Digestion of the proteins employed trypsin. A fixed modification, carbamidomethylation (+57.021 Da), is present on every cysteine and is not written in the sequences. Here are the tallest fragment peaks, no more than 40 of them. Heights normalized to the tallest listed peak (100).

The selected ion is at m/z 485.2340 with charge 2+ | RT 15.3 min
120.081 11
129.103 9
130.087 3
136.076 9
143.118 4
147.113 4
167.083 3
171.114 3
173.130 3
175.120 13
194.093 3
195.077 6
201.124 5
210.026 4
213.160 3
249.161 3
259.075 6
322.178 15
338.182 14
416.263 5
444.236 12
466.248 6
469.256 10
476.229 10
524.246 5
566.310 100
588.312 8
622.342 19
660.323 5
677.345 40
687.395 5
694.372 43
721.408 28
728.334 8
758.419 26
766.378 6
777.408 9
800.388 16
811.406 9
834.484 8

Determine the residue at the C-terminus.
Arginine (R)

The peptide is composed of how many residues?
Number of residues: 7.

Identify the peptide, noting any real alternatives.
QM[Oxidation]QPFFR
Assignment confidence: confident
Other candidates: none found

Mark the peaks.
y1+ +R 175.120; y3+ +FF 469.256; y4+ +P 566.310; y5+ +Q 694.372; y5-NH3+ 677.345; y6-CH4SO+ 777.408; b2-NH3+ 259.075; precursor-H2O++ 476.229; F immonium 120.081

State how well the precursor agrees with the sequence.
m/z calculated: 485.2342. Resulting error: -0.4 ppm.